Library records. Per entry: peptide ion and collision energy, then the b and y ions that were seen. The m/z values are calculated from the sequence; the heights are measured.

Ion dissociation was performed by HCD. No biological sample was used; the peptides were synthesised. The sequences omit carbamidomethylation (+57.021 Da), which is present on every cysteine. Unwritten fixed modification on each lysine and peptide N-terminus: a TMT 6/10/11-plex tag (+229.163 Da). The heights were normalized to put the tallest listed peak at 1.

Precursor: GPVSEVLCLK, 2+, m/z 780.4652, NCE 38
1273.739:0.070 "y9"
1184.655:0.060 "b9"
1176.686:0.030 "y8"
1077.618:0.170 "y7"
1071.571:0.150 "b8"
990.586:0.090 "y6"
911.540:0.280 "b7"
861.543:0.200 "y5"
798.456:0.500 "b6"
762.474:0.430 "y4"
699.387:0.710 "b5"
649.390:0.580 "y3"
637.373:0.020 "y9++"
570.345:0.270 "b4"
489.360:0.420 "y2"
483.313:0.400 "b3"
384.244:0.120 "b2"
376.276:1.000 "y1"
287.192:0.880 "b1"

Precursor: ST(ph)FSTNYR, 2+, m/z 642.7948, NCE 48
787.373:0.140 "y6"
640.305:0.090 "y5"
553.273:0.060 "y4"
498.216:0.040 "b2"
452.225:0.100 "y3"
338.182:0.290 "y2"
317.202:0.240 "b1"
175.119:1.000 "y1"

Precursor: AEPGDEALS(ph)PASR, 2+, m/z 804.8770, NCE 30
1179.504:0.040 "y11"
1012.515:0.040 "b8"
899.431:0.070 "b7"
828.394:0.060 "b6"
699.351:0.210 "b5"
584.324:0.020 "b4"
430.250:1.000 "b2"
301.207:0.120 "b1"
262.151:0.050 "y2"
175.119:0.130 "y1"

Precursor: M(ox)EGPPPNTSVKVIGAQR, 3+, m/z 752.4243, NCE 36
1595.943:0.368 "y13"
1498.890:0.395 "y12"
1401.838:0.105 "y11"
1186.747:0.237 "y9"
1099.715:0.158 "y8"
1000.646:0.395 "y7"
977.048:0.053 "b15++"
941.529:0.105 "b14++"
940.034:0.605 "y16++"
913.018:0.053 "b13++"
875.512:1.000 "y15++"
847.002:0.921 "y14++"
806.942:0.158 "b11++"
798.475:0.869 "y13++"
749.949:0.342 "y12++"
701.422:0.053 "y11++"
660.322:0.158 "b4"
644.401:0.263 "y10++"
643.389:0.342 "y6"
593.877:0.316 "y9++"
563.270:0.737 "b3"
550.361:0.184 "y8++"
544.320:0.342 "y5"
506.248:0.290 "b2"
500.827:0.158 "y7++"
431.236:0.500 "y4"
377.206:0.237 "b1"
374.215:0.079 "y3"
303.178:0.105 "y2"
175.119:0.895 "y1"

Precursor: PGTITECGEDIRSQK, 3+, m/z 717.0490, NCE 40
1551.763:0.060 "y11"
1450.716:0.040 "y10"
1321.673:0.060 "y9"
1289.588:0.220 "b10"
1174.561:0.050 "b9"
1161.642:0.040 "y8"
1045.519:0.040 "b8"
988.497:0.110 "b7"
975.578:0.080 "y6"
911.962:0.030 "y14++"
860.552:0.180 "y5"
832.927:0.040 "y12++"
828.466:0.120 "b6"
776.385:0.080 "y11++"
699.424:0.110 "b5"
661.340:0.090 "y9++"
598.376:0.160 "b4"
591.366:0.280 "y3"
504.334:0.080 "y2"
488.293:0.060 "y6++"
485.292:0.220 "b3"
430.779:1.000 "y5++"
384.244:0.070 "b2"
376.276:0.350 "y1"
374.237:0.040 "y4++"